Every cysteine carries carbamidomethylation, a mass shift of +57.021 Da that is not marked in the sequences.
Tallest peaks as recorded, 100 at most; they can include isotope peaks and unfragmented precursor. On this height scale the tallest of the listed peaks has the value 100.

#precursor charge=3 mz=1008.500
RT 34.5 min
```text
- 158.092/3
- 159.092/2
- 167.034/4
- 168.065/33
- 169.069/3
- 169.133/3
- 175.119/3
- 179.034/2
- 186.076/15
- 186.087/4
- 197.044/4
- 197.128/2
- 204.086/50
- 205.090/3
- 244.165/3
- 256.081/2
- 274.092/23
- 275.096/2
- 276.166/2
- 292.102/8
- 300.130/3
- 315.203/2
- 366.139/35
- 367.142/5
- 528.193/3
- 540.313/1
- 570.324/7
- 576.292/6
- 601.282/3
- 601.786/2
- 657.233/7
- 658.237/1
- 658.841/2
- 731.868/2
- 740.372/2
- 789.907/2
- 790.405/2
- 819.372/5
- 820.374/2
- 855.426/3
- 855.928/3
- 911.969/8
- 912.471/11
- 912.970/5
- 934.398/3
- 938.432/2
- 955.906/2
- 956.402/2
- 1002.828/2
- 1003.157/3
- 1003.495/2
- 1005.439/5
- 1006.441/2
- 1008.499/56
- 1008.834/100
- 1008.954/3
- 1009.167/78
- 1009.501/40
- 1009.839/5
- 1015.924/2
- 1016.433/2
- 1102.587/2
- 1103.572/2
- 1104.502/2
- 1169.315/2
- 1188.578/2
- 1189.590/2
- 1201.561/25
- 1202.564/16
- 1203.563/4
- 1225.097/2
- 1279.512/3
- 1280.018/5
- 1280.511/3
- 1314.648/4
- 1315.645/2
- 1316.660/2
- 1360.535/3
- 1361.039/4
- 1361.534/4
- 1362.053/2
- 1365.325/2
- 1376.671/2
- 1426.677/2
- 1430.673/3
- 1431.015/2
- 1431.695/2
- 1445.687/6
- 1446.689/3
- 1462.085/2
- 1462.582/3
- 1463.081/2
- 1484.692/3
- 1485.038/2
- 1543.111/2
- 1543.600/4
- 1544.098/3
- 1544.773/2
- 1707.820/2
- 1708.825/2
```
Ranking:
1. NANFKFTDHLKYVMLPVADQDQCIR | 0.99
Modifications: only the fixed ones | Formula: C134H207N37O39S2 | Explained intensity: 59%
Assignments: 158.092 a2, 175.119 y1, 186.087 b2, 300.130 b3, 576.292 y4, 601.282 y10++, 601.786 y10++ M+1, 658.841 b11++, 740.372 b12++, 789.907 b13++, 790.405 b13++ M+1, 819.372 y6, 820.374 y6 M+1, 855.426 b14++, 855.928 b14++ M+1, 911.969 b15++, 912.471 b15++ M+1, 912.970 b15++ M+2, 934.398 y7, 938.432 b8, 1002.828 precursor-NH3+++, 1003.157 precursor-NH3+++ M+1, 1003.495 precursor-NH3+++ M+2, 1005.439 y8, 1006.441 y8 M+1, 1008.499 precursor+++, 1008.834 precursor+++ M+1, 1009.167 precursor+++ M+2, 1009.501 precursor+++ M+3, 1104.502 y9, 1188.578 b10, 1189.590 b10 M+1, 1201.561 y10, 1202.564 y10 M+1, 1203.563 y10 M+2, 1225.097 y20++, 1314.648 y11, 1315.645 y11 M+1, 1445.687 y12, 1446.689 y12 M+1, 1707.820 y14, 1708.825 y14 M+1

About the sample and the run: The sample: material: plasma. Peptides were produced with trypsin as the protease. Fragmented using HCD.